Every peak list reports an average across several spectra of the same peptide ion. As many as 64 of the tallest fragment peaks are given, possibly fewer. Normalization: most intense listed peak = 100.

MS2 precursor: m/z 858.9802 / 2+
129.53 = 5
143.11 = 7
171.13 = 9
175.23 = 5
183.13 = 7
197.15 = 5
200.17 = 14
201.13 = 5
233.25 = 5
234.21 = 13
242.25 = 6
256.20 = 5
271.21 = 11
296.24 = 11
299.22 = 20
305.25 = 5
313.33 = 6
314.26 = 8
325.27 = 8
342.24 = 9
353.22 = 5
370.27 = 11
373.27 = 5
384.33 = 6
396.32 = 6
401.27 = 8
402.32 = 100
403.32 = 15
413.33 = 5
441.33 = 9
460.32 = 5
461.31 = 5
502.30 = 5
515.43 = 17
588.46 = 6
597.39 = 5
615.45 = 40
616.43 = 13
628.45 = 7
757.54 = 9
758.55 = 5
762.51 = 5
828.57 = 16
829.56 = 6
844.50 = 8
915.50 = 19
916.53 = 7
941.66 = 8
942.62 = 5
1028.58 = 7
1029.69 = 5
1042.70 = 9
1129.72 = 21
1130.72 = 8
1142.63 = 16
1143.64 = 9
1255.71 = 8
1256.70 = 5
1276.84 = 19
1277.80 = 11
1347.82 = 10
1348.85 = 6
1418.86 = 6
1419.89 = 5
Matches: {"VAQAAFSTLAEIIPASK": "confident, 99%"}
Modifications: none; Molecular formula: C78H129N19O24; Monoisotopic mass: 1715.9458 Da; Residues the ladder does not order: V1-A2, S16-K17
Assigned peaks: 143.11 a2; 171.13 b2; 234.21 y2; 271.21 a3; 299.22 b3; 305.25 y3; 342.24 a4; 353.22 b4-NH3; 370.27 b4; 384.33 y4-H2O; 402.32 y4; 403.32 y4 isotope; 413.33 a5; 441.33 b5; 515.43 y5; 588.46 b6; 628.45 y6; 757.54 y7; 828.57 y8; 829.56 y8 isotope; 941.66 y9; 1042.70 y10; 1129.72 y11; 1130.72 y11 isotope; 1276.84 y12; 1277.80 y12 isotope; 1347.82 y13; 1348.85 y13 isotope; 1418.86 y14; 1419.89 y14 isotope

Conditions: The sample was prepared from Zea mays. Precursor fragmentation: HCD. Low-resolution MS/MS; allow 0.5 m/z on fragment masses.